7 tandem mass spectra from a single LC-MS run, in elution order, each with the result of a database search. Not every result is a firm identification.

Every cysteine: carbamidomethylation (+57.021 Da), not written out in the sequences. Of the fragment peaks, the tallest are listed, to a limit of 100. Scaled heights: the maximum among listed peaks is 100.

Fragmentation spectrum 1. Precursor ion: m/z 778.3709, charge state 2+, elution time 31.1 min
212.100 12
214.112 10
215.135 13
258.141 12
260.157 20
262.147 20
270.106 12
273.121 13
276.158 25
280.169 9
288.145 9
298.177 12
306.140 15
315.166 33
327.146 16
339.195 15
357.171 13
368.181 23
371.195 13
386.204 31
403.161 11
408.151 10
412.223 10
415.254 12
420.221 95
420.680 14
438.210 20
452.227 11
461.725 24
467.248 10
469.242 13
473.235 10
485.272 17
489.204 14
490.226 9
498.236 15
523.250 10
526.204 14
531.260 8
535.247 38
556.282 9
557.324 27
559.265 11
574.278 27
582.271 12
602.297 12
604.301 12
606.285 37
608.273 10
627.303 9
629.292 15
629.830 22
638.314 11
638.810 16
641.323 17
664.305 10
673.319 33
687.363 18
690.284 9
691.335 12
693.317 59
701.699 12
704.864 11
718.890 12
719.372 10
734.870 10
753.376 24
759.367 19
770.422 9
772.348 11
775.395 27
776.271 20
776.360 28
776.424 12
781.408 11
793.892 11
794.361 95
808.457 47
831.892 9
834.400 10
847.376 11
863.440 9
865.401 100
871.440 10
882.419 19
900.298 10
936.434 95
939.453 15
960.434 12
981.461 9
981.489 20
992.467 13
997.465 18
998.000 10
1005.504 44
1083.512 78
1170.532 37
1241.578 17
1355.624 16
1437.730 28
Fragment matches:
| m/z | ion |
|---|---|
| 262.147 | y2 +SR |
| 420.221 | y4 +SA |
| 535.247 | y5 +N(deam) |
| 606.285 | y6 +A |
| 693.317 | y7 +S |
| 794.361 | y8 +T |
| 865.401 | y9 +A |
| 936.434 | y10 +A |
| 1083.512 | y11 +F |
| 1170.532 | y12 +S |
| 1241.578 | y13 +A |
| 1355.624 | y14 +N |
| 315.166 | b3 +SLN |
| 386.204 | b4 +A |
| 473.235 | b5 +S |
| 691.335 | b7 +FA |
| 776.360 | y8-18 |
| 602.297 | b6-18 |
| 273.121 | int NAS |
Best hit: SLNASFAATSAN(deam)SASR [high, 99%]
Calculated monoisotopic mass: 1554.7274 Da; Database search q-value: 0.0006

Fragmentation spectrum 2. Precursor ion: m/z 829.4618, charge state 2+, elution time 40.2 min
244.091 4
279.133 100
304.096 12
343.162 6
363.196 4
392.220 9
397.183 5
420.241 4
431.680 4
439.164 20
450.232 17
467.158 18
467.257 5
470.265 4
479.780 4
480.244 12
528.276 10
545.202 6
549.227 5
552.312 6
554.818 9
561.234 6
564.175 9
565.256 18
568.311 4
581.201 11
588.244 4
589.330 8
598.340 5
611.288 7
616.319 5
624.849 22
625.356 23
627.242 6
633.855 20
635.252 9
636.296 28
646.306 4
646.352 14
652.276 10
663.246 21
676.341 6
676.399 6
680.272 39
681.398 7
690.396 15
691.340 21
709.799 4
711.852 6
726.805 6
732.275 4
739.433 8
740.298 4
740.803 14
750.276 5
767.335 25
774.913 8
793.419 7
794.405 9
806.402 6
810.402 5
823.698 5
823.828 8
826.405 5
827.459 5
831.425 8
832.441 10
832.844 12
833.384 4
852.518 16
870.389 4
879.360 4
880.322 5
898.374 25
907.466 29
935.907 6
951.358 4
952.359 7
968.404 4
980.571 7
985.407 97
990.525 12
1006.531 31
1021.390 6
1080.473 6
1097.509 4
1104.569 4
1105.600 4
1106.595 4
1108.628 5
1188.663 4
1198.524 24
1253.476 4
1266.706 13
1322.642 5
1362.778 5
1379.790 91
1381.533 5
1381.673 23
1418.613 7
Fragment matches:
| m/z | ion |
|---|---|
| 279.133 | y2 +PY |
| 392.220 | y3 +I |
| 806.402 | y7 |
| 739.433 | b7 |
| 852.518 | b8 +I |
| 980.571 | b9 +Q |
| 1108.628 | b10 +Q |
| 554.818 | b10^2 |
| 598.340 | b11^2 +S |
| 1266.706 | b12 +A |
| 633.855 | b12^2 |
| 1379.790 | b13 +I |
| 690.396 | b13^2 |
| 589.330 | b11-18^2 |
| 624.849 | b12-18^2 |
| 1362.778 | b13-17 |
| 681.398 | b13-18^2 |
| 625.356 | b12-18^2 13C |
Best hit: GIEKPTLIQQSAIPY [high, 99%]
Calculated monoisotopic mass: 1656.9087 Da; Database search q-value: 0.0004

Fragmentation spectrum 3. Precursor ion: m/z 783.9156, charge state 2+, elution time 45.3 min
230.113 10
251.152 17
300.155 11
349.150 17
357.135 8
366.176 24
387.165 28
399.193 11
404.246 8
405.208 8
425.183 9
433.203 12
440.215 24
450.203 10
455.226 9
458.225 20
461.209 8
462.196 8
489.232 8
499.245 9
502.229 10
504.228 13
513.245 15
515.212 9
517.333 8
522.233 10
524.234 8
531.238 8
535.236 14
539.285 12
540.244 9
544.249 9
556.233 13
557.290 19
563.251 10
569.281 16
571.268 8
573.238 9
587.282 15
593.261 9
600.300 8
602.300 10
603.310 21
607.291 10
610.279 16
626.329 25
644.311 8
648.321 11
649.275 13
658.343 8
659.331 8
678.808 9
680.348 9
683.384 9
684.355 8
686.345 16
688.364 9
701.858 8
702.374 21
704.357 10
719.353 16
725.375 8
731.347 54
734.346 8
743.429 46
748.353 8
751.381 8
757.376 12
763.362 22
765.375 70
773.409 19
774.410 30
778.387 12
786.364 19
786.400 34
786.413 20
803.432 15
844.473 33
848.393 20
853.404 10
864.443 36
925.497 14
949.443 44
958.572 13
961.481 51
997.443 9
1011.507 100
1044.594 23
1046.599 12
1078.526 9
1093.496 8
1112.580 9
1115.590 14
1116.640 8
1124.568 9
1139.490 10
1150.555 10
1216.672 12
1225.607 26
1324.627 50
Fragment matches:
| m/z | ion |
|---|---|
| 404.246 | y4 |
| 517.333 | y5 +I |
| 743.429 | y7 +PE |
| 844.473 | y8 +T |
| 1044.594 | y10 +SL |
| 1216.672 | y12 +TA |
| 522.233 | b5 |
| 504.228 | b5-18 |
| 774.410 | parent-18^2 |
Best hit: AMFTASLTPEIISGK isolated at M+1 [medium, 70%]

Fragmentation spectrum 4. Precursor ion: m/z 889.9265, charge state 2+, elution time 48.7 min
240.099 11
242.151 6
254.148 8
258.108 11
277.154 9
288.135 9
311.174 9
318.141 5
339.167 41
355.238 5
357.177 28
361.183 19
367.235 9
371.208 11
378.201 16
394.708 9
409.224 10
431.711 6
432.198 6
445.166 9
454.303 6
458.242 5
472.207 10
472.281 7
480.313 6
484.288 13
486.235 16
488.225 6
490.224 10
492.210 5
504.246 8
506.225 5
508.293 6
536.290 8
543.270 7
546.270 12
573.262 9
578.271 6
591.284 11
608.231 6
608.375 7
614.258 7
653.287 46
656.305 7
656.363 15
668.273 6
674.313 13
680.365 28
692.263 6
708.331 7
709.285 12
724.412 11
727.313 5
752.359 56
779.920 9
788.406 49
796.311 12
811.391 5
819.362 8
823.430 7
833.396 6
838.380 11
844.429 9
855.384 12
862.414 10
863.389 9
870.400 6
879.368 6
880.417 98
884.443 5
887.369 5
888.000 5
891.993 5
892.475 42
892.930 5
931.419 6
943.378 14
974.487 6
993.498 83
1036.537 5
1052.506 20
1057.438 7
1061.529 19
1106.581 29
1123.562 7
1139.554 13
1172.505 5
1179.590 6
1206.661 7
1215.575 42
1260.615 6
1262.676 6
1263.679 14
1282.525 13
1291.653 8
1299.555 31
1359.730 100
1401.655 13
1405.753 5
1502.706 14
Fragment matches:
| m/z | ion |
|---|---|
| 892.475 | y8 |
| 1052.506 | y9 +C |
| 1215.575 | y10 +Y |
| 1401.655 | y11 +W |
| 1502.706 | y12 +T |
| 277.154 | b2 +YI |
| 378.201 | b3 +T |
| 887.369 | b6 +WYC |
| 546.270 | b4-18 |
Best hit: YITWYCPEAFTLSK [medium, 80%]

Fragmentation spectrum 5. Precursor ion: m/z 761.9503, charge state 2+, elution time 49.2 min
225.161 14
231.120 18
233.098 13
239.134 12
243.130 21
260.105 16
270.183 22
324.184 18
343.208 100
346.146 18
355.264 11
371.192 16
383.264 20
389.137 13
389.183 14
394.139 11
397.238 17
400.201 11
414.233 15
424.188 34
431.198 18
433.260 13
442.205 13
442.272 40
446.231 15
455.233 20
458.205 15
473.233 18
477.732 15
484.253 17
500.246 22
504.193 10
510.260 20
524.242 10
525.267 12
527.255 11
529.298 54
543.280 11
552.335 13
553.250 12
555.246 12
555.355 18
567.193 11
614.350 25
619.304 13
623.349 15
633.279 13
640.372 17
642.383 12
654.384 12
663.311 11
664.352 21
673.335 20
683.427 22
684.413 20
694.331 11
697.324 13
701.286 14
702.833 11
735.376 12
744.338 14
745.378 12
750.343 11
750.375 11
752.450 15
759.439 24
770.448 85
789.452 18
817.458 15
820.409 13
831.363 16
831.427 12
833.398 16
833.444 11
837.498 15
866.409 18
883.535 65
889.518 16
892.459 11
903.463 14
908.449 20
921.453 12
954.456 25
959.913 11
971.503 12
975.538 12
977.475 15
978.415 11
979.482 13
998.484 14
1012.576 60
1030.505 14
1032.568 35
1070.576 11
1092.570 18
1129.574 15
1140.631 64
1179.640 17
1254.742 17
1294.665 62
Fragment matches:
| m/z | ion |
|---|---|
| 343.208 | y3 +PAR |
| 442.272 | y4 +V |
| 555.355 | y5 +I |
| 683.427 | y6 +Q |
| 770.448 | y7 +S |
| 883.535 | y8 +L |
| 1012.576 | y9 +E |
| 1140.631 | y10 +Q |
| 270.183 | b3 +GLV |
| 383.264 | b4 +L |
| 640.372 | b6 +QE |
| 752.450 | y7-18 |
| 433.260 | y8-18^2 |
| 623.349 | b6-17 |
| 371.192 | int LQE |
Best hit: GLVLQELSQIVPAR [high, 99%]
Calculated monoisotopic mass: 1521.8879 Da; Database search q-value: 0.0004

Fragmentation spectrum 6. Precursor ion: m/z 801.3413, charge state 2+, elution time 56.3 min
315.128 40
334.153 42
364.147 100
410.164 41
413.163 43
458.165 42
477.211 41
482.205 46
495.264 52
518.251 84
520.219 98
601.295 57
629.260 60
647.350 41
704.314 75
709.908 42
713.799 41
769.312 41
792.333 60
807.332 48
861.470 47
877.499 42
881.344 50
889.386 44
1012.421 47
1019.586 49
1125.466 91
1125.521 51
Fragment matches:
| m/z | ion |
|---|---|
| 477.211 | y4 |
| 364.147 | b3 +SFE |
| 881.344 | b8 |
| 1125.466 | b10 +PF |
| 704.314 | y6-17 |
| 792.333 | parent-18^2 |
Best hit: SFELDSSDPFWSAN [low, 60%]

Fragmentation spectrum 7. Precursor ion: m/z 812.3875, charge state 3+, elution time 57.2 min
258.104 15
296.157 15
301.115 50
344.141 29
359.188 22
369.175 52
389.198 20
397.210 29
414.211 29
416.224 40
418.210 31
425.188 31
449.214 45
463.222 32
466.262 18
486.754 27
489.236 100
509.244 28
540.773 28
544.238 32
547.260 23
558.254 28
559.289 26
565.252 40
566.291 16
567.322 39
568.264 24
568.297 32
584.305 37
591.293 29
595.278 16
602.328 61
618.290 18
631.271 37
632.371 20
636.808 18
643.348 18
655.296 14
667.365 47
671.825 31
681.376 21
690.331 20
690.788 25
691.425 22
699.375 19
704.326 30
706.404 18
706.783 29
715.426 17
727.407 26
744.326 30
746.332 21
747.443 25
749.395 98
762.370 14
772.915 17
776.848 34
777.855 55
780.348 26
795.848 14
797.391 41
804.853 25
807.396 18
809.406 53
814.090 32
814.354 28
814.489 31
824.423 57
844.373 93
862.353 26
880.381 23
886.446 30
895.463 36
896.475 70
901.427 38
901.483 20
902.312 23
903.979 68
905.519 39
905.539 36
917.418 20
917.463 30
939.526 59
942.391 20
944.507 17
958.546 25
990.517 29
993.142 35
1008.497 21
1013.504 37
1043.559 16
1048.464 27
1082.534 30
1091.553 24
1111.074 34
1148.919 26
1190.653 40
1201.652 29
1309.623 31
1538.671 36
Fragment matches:
| m/z | ion |
|---|---|
| 418.210 | y3 +ENR |
| 489.236 | y4 +A |
| 602.328 | y5 +I |
| 749.395 | y6 +F |
| 896.475 | y7 +F |
| 1082.534 | y9 +GE |
| 671.825 | y11^2 +PY |
| 449.214 | b3 +WVY |
| 584.305 | y5-18 |
| 1008.497 | y8-17 |
| 777.855 | y13-18^2 |
Best hit: WVYEGIIDDPYGEFFIAENR isolated at M+2 [fairly high, 90%]
Calculated monoisotopic mass: 2432.1325 Da; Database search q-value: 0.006

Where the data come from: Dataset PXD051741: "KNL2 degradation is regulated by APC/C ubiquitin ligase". The sample was sourced from Arabidopsis thaliana. Sample conditions: extract: IgG bead affinity purification, in-gel tryptic digest. Enzymatic digestion was performed using trypsin. Note that the instrument was maXis.